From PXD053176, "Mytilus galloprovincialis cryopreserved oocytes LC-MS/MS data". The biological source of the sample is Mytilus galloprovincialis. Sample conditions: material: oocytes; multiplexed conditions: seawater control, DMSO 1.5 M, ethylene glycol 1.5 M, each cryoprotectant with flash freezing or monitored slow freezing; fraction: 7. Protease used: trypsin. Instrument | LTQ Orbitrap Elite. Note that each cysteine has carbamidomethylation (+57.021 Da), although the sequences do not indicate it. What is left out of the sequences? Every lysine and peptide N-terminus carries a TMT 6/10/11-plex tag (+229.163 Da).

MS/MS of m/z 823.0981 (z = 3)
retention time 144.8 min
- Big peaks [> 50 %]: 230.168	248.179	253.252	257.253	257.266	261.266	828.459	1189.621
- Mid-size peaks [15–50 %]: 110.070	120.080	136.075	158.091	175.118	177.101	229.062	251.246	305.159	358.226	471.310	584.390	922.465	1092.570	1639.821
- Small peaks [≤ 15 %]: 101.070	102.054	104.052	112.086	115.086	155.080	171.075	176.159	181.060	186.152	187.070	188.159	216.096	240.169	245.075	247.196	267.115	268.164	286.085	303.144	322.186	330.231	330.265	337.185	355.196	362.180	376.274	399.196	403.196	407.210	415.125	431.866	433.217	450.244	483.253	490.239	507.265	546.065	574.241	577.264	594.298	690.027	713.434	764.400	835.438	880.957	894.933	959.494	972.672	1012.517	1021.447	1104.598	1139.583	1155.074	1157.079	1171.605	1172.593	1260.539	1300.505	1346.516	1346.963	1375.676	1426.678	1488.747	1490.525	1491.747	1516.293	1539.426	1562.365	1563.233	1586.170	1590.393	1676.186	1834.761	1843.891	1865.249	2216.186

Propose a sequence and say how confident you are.
  QLLEDMYRPGLSAGISGAGFR [very high]

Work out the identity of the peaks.
Imm-Q (101.070) | Imm-E (102.054) | Imm-M (104.052) | Imm-R-NH3 (112.086) | Imm-F (120.080) | Imm-Y (136.075) | y1-NH3 (158.091) | y1 (175.118) | int. SAG (216.096) | cleaved tag (230.168) | int. PGL (268.164) | y2-NH3 (305.159) | y2 (322.186) | a1 (330.231) | int. PGLS (355.196) | b1 (358.226) | y3-NH3 (362.180) | y4-NH3 (433.217) | y4 (450.244) | b2 (471.310) | int. PGLSAG (483.253) | y5-NH3 (490.239) | y5 (507.265) | y6-NH3 (577.264) | b3 (584.390) | y6 (594.298) | b4 (713.434) | y8 (764.400) | b5 (828.459) | y9 (835.438) | b14++ (880.957) | y10 (922.465) | b6 (959.494) | y12 (1092.570) | y13-H2O (1171.605) | y13-NH3 (1172.593) | y13 (1189.621) | y15-NH3 (1491.747) | y16 (1639.821)

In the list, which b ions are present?
b1, b2, b3, b4, b5, b6 and b14.

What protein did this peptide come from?
Pericentriolar material 1 protein (MGAL_10B075933, A0A8B6DK06), residues 1241 to 1261.

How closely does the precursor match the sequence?
The calculated m/z comes out at 823.1037, for an error of -6.8 ppm.